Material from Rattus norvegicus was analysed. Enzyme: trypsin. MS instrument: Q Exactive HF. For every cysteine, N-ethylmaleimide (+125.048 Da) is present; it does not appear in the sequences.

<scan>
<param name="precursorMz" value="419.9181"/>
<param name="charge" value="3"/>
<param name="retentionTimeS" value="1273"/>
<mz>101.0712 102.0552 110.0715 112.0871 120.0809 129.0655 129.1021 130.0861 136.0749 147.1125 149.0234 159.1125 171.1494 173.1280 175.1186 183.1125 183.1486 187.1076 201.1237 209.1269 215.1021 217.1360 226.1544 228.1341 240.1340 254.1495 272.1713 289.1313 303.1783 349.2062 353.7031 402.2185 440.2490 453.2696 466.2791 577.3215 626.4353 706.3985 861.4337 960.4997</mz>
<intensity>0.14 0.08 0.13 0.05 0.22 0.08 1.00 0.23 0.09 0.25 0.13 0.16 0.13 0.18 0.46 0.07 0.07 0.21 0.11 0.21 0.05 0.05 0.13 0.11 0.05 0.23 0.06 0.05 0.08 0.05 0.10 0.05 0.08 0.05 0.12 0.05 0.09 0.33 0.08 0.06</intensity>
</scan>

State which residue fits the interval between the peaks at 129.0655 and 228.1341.
With a residue mass of 99.0684, valine (V) matches the gap of 99.0686.

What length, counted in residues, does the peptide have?
Residue count: 12.

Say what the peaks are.
| m/z | ion |
|---|---|
| 175.1186 | y1 |
| 272.1713 | y2 |
| 706.3985 | y6 |
| 353.7031 | y6(2+) |
| 466.2791 | y8(2+) |
| 129.0655 | b2 |
| 228.1341 | b3 |
| 101.0712 | a2 |
| 110.0715 | immonium H |
| 112.0871 | immonium R-NH3 |

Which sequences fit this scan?
GAVVPKPSHLPR (0.99)

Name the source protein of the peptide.
NADH dehydrogenase [ubiquinone] iron-sulfur protein 7, mitochondrial (Ndufs7, F7ELE5), residues 104 to 115.

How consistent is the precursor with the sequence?
Calculated m/z: 419.9191; error: -2.3 ppm.